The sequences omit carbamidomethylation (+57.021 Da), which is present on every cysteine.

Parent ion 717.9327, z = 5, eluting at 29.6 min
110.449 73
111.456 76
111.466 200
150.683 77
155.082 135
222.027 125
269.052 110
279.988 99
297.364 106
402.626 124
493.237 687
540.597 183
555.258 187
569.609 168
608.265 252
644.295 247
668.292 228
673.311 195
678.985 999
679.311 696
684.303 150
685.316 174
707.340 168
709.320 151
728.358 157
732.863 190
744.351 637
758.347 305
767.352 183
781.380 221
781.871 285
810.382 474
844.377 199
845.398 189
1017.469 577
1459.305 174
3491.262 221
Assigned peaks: 493.24 -> y5, 608.27 -> y6, 707.34 -> y7, 844.38 -> y8, 555.26 -> y10++, 732.86 -> y13++, 781.38 -> y14++, 1017.47 -> y20++, 709.32 -> b8-H2O, 767.35 -> b16-H2O++
Candidates, best first:
1. LSGSGTHSHGNQSTTVPGSSSGPLQNHQHVDSSSGR with an M+1 precursor (prob. 0.55)
2. something unlisted (prob. 0.45)

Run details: Origin (species): Homo sapiens. Peptides were generated by digestion with trypsin. The method of fragmentation was HCD.